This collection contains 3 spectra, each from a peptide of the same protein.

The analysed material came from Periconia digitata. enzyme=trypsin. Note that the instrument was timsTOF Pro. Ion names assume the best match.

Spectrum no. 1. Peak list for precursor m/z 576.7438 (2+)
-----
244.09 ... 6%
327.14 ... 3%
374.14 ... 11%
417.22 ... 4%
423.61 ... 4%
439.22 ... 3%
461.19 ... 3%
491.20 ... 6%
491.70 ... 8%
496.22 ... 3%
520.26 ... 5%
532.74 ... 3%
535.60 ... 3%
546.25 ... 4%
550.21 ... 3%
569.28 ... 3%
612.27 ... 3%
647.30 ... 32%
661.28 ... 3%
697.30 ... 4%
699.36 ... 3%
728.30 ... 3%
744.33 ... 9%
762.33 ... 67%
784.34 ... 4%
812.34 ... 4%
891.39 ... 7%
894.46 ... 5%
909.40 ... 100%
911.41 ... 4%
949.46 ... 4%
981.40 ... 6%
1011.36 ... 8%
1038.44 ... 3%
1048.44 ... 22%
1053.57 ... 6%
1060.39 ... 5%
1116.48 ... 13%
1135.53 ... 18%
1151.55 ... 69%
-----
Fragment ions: 417.22 [y3+ +NQR], 546.25 [y4+ +E], 647.30 [y5+ +T], 762.33 [y6+ +D], 909.40 [y7+ +F], 1038.44 [y8+ +E], 244.09 [b2+ +NE], 891.39 [y7-H2O+]
Peptide matches:
- NEFDTENQR (0.99)

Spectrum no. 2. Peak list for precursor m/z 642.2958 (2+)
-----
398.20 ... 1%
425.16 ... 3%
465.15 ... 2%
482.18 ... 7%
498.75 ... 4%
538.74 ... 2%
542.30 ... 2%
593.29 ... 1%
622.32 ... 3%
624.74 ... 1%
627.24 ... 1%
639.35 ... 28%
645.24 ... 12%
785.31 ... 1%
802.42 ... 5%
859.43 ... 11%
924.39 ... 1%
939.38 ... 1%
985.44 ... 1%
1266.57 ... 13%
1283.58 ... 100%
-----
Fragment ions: 542.30 [y5+], 639.35 [y6+ +P], 802.42 [y7+ +Y], 859.43 [y8+ +G], 498.75 [y9++ +H], 425.16 [b3+ +(+42.01)-MNH], 482.18 [b4+ +G], 645.24 [b5+ +Y], 465.15 [b4-NH3+], 1283.58 [precursor+]
Peptide matches:
- (+42.01)-MNHGYPPAAQR (0.99)

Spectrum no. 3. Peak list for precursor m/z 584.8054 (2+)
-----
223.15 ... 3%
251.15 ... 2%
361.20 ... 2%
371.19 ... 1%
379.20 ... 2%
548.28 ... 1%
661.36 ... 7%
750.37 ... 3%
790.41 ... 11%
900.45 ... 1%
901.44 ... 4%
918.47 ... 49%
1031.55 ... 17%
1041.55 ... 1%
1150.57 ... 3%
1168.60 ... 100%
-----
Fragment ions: 548.28 [y4+], 661.36 [y5+ +I], 790.41 [y6+ +E], 918.47 [y7+ +Q], 1031.55 [y8+ +I], 251.15 [b2+ +HI], 379.20 [b3+ +Q], 750.37 [b6+ +EIE], 900.45 [y7-H2O+], 901.44 [y7-NH3+], 361.20 [b3-H2O+], 223.15 [a2+], 1168.60 [precursor+], 371.19 [int. IQE]
Peptide matches:
- HIQEIEMIR (0.99)

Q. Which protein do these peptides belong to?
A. Transcriptional repressor Tup1 N-terminal domain-containing protein (PDIGIT_LOCUS6484, A0A9W4UEJ3).

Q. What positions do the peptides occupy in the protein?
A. MNHGYPPAAQR (1-11), NEFDTENQR (36-44), HIQEIEMIR (55-63).

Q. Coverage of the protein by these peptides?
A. 29 of the 594 residues, or 5%.